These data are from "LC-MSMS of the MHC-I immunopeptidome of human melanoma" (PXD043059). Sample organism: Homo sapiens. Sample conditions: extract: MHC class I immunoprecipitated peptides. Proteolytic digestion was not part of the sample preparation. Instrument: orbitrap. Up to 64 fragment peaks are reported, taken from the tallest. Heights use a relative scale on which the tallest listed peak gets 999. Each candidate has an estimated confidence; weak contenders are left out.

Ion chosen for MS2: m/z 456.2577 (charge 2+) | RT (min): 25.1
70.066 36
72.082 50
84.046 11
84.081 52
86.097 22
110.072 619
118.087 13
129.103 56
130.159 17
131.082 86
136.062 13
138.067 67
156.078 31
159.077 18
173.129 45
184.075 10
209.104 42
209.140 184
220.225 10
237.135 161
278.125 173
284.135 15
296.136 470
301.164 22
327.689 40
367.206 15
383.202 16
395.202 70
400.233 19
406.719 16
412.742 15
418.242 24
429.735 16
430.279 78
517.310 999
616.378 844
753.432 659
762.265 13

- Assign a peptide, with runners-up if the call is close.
  - SAHVSGRVV, probability 99%

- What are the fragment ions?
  [(517.310, "y5"), (616.378, "y6"), (753.432, "y7"), (110.072, "Imm-H"), (296.136, "b3"), (209.140, "internal-HV-CO"), (278.125, "b3-H2O"), (237.135, "internal-HV"), (131.082, "a2"), (430.279, "y4"), (395.202, "b4"), (72.082, "Imm-V"), (209.104, "internal-AH"), (301.164, "internal-SGR"), (400.233, "internal-VSGR"), (159.077, "b2"), (412.742, "y8 2+"), (118.087, "y1")]

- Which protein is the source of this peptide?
  AP-2 complex subunit mu (AP2M1, Q96CW1), residues 193 to 201.

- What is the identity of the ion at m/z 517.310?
  The signal at m/z 517.310 corresponds to y5, namely the last 5 residues (SGRVV), charge 1+.

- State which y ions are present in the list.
  y1, y4, y5, y6, y7 and y8.

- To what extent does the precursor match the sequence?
  The m/z should be 456.2565 in theory, so the error is +2.6 ppm.